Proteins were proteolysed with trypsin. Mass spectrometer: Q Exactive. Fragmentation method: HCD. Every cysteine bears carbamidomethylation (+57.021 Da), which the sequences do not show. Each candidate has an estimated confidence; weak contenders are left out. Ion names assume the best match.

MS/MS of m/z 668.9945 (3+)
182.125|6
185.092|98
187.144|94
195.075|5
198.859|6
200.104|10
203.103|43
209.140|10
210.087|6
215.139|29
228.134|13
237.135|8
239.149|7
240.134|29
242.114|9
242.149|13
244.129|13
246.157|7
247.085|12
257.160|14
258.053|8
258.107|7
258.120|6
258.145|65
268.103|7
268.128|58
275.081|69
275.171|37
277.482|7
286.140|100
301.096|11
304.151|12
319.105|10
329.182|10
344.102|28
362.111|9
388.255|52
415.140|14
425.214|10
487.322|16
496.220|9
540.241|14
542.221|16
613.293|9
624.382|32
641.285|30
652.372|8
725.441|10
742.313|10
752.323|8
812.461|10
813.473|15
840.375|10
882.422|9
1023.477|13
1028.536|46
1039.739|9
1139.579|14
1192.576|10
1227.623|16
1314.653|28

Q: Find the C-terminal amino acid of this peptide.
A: K = lysine.

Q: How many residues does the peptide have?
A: A total of 18 residues.

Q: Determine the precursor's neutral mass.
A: 2003.962 Da, calculated as (m/z − 1.00728) × 3.

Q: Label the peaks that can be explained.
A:
y2 275.17
y3 388.26
y4 487.32
y5 624.38
y7 812.46
y9 1028.54
y11 1227.62
y12 1314.65
b2 203.10
b3 304.15
y2-H2O 257.16
y2-NH3 258.15
b2-H2O 185.09
b3-H2O 286.14
internal-TI-CO 187.14
internal-AQ 200.10
internal-HV-CO 209.14
internal-TI 215.14
internal-IN 228.13
internal-HV 237.14
internal-IQ 242.15
internal-NC-CO 247.09
internal-NC 275.08
internal-CSA-H2O 301.10
internal-CSA 319.11
internal-TIN 329.18
internal-NCS-H2O 344.10
internal-NCS 362.11
internal-STHV 425.21

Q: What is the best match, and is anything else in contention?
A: TTTINCSAQTDSTHVIQK, 0.99

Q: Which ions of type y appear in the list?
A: y2, y3, y4, y5, y7, y9, y11 and y12.

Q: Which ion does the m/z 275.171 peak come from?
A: m/z: 275.171 | Ion: y2 | Description: the last 2 residues (QK), charge 1+

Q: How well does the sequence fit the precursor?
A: Expected m/z 668.9933; deviation +1.7 ppm.

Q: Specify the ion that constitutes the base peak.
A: m/z 286.140 is assigned as b3-H2O, that is, the first 3 residues (TTT), charge 1+ after loss of water.